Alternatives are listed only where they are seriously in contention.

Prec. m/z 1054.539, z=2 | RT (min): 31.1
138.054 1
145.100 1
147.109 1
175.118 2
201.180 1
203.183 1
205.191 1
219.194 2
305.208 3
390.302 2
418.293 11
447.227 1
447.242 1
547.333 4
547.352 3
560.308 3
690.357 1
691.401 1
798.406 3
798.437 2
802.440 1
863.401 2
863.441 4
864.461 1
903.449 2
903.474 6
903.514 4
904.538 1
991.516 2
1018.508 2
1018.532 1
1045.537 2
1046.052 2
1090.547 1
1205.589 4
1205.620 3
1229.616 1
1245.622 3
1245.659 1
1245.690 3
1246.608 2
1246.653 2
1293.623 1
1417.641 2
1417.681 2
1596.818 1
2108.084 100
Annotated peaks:
y1 175.118
y5 447.227
y6 560.308
y8 802.440
y9 903.474
y10 1018.508
y12 1245.659
y14 1417.681
b1 418.293
b2 547.333
b4 691.401
b6 863.441
b7 991.516
b8 1090.547
b9 1205.589
a1 390.302
p-H2O++ 1045.537
tag ion 305.208
Top candidate: [iTRAQ8plex]-IEGSGDQVDTLELSGGAR (secure)
Mods: an iTRAQ 8-plex tag on the N-terminus
Elemental formula: C80[13C]7H146N25[15N]O34
Calculated mass: 2107.0700 Da
Cleavages seen: 11 of 17
Precursor neutral mass: 2107.063 Da
Residues whose order the peaks leave open: G3-S4, G5-D6, L11-E12, S14-A17

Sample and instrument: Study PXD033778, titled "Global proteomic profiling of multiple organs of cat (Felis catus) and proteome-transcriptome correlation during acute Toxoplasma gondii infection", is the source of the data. Sample: Felis catus. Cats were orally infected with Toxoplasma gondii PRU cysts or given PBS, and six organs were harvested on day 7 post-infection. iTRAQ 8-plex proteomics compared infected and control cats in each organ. Sample conditions: time: 7 days post-infection. enzyme=trypsin. The instrument in this experiment was TripleTOF 5600.